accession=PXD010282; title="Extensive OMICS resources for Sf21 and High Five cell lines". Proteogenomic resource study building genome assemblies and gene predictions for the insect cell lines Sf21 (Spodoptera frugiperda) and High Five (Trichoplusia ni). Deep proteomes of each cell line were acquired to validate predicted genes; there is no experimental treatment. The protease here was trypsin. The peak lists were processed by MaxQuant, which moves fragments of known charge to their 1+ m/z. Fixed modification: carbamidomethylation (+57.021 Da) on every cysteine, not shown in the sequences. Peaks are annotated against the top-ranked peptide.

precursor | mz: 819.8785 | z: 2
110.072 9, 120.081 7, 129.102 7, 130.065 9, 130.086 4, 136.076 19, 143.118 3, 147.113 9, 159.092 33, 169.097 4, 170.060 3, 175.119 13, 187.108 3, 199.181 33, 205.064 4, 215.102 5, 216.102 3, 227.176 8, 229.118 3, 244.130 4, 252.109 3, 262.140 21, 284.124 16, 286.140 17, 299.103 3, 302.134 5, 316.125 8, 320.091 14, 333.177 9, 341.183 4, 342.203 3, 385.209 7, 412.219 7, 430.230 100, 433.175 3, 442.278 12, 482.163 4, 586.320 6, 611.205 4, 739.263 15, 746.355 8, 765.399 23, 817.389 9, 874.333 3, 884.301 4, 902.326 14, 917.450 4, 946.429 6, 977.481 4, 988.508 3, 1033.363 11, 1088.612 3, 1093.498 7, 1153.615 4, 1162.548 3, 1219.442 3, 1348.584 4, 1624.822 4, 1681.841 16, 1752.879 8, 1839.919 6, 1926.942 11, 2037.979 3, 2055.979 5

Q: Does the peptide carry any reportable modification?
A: Yes. The peptide carries the following: oxidation on M5.

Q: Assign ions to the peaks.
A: 147.113 = y1, 262.140 = y2, 333.177 = y3, 430.230 = y4, 586.320 = y6, 746.355 = y7, 817.389 = y8, 946.429 = y9, 1093.498 = y10, 227.176 = b2, 342.203 = b3, 129.102 = y1-H2O, 130.086 = y1-NH3, 244.130 = y2-H2O, 412.219 = y4-H2O, 1348.584 = y13-CH4SO, 199.181 = a2, 284.124 = int(PAD), 286.140 = int(LDG), 320.091 = int(DGM(+15.99)), 433.175 = int(LDGM(+15.99)), 120.081 = immonium F

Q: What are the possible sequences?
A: {"LLDGM(+15.99)FEACGVPADK": 0.99}

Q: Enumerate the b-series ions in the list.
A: b2 and b3.

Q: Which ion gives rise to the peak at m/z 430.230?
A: It is y4 at m/z 430.230: the last 4 residues (PADK), charge 1+.

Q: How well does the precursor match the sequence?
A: The error is -0.3 ppm, given a calculated m/z of 819.8787.